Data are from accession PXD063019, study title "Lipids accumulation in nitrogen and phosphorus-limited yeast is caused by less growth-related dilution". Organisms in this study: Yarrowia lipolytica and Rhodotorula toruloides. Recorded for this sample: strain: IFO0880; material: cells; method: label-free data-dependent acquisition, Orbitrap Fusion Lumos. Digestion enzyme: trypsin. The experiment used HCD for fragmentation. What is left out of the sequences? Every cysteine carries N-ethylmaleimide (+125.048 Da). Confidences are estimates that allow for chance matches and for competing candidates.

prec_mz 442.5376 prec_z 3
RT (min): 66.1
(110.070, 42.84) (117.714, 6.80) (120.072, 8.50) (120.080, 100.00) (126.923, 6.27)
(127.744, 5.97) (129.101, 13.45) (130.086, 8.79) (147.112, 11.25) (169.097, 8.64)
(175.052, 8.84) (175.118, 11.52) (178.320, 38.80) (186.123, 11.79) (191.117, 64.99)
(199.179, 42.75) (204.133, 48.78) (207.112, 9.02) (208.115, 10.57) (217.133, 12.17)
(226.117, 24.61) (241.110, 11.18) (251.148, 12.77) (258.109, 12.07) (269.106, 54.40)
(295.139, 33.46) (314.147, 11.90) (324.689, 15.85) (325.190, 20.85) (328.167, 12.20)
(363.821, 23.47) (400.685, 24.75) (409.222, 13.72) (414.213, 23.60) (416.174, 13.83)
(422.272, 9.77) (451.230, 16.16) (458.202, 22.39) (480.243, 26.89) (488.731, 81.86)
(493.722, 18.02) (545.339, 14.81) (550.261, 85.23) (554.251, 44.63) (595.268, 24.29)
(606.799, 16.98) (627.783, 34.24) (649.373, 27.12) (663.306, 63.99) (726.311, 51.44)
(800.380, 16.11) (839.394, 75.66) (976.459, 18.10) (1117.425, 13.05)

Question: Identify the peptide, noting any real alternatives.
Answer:
1. AFMHLMDFEGK (high)

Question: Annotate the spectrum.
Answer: 110.070 is imm. H, 120.080 is imm. F, 129.101 is y(1)-H2O, 130.086 is y(1)-NH3, 147.112 is y(1), 186.123 is y(2)-H2O, 191.117 is a(2), 204.133 is y(2), 241.110 is internal MH-CO, 251.148 is internal HL, 269.106 is internal MH, 416.174 is internal FMH, 480.243 is y(4), 488.731 is y(8) 2+, 554.251 is y(9) 2+, 595.268 is y(5), 627.783 is y(10) 2+, 663.306 is prec 2+, 726.311 is y(6), 839.394 is y(7), 976.459 is y(8)

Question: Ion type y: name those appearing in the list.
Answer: y1, y2, y4, y5, y6, y7, y8, y9 and y10.

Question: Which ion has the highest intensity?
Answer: The ion imm. F gives the peak at m/z 120.080; it corresponds to the immonium ion of phenylalanine.

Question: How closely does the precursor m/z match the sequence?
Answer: A theoretical m/z of 442.5387 puts the error at -2.6 ppm.